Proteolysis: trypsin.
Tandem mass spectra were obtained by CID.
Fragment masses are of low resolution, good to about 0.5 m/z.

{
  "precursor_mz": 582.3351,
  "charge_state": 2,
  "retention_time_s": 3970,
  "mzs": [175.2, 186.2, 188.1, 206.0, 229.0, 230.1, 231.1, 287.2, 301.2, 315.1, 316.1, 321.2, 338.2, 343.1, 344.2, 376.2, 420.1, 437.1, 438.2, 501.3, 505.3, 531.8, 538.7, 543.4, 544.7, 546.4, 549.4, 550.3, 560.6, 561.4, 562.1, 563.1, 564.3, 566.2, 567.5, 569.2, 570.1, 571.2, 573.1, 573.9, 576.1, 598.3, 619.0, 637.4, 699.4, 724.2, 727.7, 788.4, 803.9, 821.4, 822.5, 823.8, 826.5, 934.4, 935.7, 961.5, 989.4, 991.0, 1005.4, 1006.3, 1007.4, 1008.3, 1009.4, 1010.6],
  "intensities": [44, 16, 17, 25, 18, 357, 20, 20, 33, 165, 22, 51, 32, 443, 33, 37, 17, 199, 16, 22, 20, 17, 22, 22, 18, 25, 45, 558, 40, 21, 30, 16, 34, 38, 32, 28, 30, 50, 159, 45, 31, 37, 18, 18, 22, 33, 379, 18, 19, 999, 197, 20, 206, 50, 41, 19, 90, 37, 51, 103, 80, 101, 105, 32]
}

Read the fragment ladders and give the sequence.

The precursor's neutral mass is 1162.656 Da, given m/z 582.3351 and charge 2+.

In the y series, reading runs from the C-terminus and begins at water plus a proton (19.018):
y1 175.2: +156.2 = R
y2 338.2: +163.0 = Y
y3 437.1: +98.9 = V
y4 566.2: +129.1 = E
y6 724.2: +158.0 = tentatively A + S, or G + T, order unknown
y7 821.4: +97.2 = P
Mass difference, last y ion to MH+: 342.3 = L/I with the terminal +229.16

b series, reading in from the N-terminus, initial value a proton (1.007):
b1 343.1: +342.1 = L/I with the terminal +229.16
b ion 598.3: +255.2 = tentatively R + V, order unknown
b ion 826.5: +228.2 = tentatively D + L/I, or E + V, or M + P, or N + N, order unknown
b ion 989.4: +162.9 = Y
From the final b ion to the full peptide (MH+, water subtracted): 156.3 = R

So far the sequence reads (tmt)-LP(158.0 Da)EVYR, with masses in place of the unread parts. Read L as L or I.

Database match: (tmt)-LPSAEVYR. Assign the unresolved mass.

The gap of 158.0 is SA, calculated 158.069.
Peptide mass: 1162.655 Da (calculated).

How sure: firm, 99%
Matched peaks: 175.2 y1, 315.1 a1, 321.2 y2-17, 338.2 y2, 343.1 b1, 437.1 y3, 438.2 y3 isotope, 566.2 y4, 573.1 precursor-18(2+), 598.3 b4, 699.4 a5, 724.2 y6, 821.4 y7, 822.5 y7 isotope, 826.5 b6, 989.4 b7